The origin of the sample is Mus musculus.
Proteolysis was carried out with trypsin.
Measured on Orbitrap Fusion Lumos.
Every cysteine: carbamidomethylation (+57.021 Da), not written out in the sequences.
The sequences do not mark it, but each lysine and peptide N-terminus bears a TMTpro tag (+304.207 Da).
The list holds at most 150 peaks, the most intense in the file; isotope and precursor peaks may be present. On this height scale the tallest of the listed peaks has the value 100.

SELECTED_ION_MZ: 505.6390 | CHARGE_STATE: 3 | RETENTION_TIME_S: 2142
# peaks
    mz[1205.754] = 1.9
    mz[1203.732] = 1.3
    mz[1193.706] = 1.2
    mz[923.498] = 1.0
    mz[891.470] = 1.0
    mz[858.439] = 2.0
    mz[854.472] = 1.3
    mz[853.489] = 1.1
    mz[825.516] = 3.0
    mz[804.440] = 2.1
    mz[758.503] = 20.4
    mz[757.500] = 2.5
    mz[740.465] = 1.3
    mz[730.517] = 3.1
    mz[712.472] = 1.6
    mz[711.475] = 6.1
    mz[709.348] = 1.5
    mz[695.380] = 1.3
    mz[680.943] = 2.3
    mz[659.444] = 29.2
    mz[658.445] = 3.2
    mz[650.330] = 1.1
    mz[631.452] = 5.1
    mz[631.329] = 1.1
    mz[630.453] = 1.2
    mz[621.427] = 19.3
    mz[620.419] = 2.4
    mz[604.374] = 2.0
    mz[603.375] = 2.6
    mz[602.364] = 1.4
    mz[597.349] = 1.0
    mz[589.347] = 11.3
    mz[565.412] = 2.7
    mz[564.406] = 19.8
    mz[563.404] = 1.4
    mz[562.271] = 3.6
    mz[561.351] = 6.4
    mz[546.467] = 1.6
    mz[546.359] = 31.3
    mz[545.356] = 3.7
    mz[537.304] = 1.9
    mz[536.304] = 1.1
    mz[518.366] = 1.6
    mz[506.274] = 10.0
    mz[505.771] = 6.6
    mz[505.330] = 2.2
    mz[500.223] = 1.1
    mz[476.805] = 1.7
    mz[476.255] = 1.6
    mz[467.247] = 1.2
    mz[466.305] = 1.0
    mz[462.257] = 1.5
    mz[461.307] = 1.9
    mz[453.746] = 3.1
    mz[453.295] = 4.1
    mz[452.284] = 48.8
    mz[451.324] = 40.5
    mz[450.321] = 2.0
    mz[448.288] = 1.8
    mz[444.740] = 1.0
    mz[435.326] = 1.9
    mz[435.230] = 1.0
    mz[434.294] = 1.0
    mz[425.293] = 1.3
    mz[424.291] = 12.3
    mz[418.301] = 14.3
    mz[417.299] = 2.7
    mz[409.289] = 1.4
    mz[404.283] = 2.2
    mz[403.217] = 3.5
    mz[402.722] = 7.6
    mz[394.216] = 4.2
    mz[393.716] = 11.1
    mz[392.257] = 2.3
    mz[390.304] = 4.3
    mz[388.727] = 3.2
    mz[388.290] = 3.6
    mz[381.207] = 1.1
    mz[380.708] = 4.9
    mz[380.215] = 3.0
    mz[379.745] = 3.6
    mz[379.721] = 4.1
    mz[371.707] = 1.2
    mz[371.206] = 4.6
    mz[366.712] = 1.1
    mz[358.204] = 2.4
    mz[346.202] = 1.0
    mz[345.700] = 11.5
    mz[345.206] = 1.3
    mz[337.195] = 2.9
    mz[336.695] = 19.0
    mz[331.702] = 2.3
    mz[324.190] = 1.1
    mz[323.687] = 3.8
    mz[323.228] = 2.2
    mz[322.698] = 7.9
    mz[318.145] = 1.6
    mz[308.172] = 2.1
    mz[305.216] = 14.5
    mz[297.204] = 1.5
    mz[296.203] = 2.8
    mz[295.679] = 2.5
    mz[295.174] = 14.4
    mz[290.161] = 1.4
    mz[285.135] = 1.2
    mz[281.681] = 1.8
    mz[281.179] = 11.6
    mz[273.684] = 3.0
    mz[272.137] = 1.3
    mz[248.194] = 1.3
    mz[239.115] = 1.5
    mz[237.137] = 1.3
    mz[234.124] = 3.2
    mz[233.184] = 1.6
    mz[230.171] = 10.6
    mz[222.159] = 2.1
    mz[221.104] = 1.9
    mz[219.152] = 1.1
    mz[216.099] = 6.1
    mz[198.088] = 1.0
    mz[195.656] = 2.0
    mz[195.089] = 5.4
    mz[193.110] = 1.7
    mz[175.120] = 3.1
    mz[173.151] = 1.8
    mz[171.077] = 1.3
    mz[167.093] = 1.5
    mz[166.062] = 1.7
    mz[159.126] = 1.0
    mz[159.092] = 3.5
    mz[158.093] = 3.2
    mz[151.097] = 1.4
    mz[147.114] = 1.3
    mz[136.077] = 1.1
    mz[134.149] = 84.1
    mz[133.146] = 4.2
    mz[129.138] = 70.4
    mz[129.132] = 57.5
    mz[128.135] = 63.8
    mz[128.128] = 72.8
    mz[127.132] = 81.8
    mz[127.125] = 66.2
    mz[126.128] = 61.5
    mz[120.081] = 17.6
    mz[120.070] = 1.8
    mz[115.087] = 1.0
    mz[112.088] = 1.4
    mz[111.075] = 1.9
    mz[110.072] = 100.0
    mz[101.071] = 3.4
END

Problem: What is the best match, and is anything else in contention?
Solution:
1) FHTNFLK (99%)

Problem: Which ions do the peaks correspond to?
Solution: 110.072 = Imm-H; 111.075 = Imm-H M+1; 120.081 = Imm-F; 126.128 = tag reporter; 127.125 = tag reporter; 127.132 = tag reporter; 128.128 = tag reporter; 128.135 = tag reporter; 129.132 = tag reporter; 129.138 = tag reporter; 133.146 = tag reporter; 134.149 = tag reporter; 198.088 = int(TN-H2O); 216.099 = int(TN); 221.104 = int(HT-H2O); 239.115 = int(HT); 295.174 = b2++; 295.679 = b2++ M+1; 305.216 = cleaved tag; 336.695 = b3-H2O++; 337.195 = b3-H2O++ M+1; 345.700 = b3++; 346.202 = b3++ M+1; 393.716 = b4-H2O++; 394.216 = b4-H2O++ M+1; 402.722 = b4++; 424.291 = a1+; 425.293 = a1+ M+1; 434.294 = y1-NH3+; 451.324 = y1+; 452.284 = b1+; 467.247 = b5-H2O++; 476.255 = b5++; 561.351 = a2+; 564.406 = y2+; 565.412 = y2+ M+1; 589.347 = b2+; 711.475 = y3+; 712.472 = y3+ M+1; 804.440 = b4+; 825.516 = y4+

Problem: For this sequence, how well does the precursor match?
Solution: Taking 505.6374 as the calculated m/z, the error equals +3.3 ppm.

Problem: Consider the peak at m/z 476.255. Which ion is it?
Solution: m/z: 476.255 | Ion: b5++ | Description: the first 5 residues (FHTNF), charge 2+

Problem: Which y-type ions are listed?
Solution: y1, y2, y3 and y4.